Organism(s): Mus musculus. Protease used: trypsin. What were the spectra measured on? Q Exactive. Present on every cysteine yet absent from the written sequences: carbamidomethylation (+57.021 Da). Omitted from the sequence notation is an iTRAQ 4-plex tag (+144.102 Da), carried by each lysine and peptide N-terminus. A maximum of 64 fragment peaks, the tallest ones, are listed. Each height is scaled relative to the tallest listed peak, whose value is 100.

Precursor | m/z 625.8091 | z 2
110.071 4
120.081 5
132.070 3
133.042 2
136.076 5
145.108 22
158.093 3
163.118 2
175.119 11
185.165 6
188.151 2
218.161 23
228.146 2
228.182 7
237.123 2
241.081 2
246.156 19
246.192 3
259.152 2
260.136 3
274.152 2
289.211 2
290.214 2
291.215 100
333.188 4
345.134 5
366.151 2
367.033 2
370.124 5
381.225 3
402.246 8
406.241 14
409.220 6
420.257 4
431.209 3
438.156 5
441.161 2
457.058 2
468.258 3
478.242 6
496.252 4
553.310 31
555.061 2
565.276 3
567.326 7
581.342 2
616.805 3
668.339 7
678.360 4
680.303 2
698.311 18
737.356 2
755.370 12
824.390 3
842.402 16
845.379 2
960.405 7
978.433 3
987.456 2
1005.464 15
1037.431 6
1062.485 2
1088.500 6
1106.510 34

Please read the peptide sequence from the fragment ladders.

Precursor record: m/z 625.8091 | charge 2+ | neutral mass 1249.604 Da.

Take water plus a proton (19.018) as the start and read the y series from the C-terminus:
y1 291.215: +272.197 = K(+144.10)
y2 406.241: +115.026 = D
y3 553.310: +147.069 = F
y4 668.339: +115.029 = D
y5 755.370: +87.031 = S
y6 842.402: +87.032 = S
y7 1005.464: +163.062 = Y
From the last y ion to the intact peptide (MH+): 245.15 = T with the terminal +144.10

In the b series, reading runs from the N-terminus and begins at a proton (1.007):
b1 246.156: +245.149 = T with the terminal +144.10
b2 409.220: +163.064 = Y
b3 496.252: +87.032 = S
b5 698.311: +202.059 = a gap (could be A + M, or D + S, in either order)
b6 845.379: +147.068 = F
b7 960.405: +115.026 = D
From the last b ion to the whole peptide (MH+, less water): 272.20 = K(+144.10)

TYSSDFDK, calculated mass 1249.607 Da, is the peptide that was matched.

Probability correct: 99%
Fragment matches:
mz,ion
120.08,imm F
136.08,imm Y
145.11,whole tag
218.16,a1
246.16,b1
291.22,y1
381.23,a2
406.24,y2
409.22,b2
468.26,a3
478.24,b3-H2O
496.25,b3
553.31,y3
565.28,b4-H2O
616.81,prec-H2O(2+)
668.34,y4
680.30,b5-H2O
698.31,b5
737.36,y5-H2O
755.37,y5
824.39,y6-H2O
842.40,y6
845.38,b6
960.41,b7
987.46,y7-H2O
1005.46,y7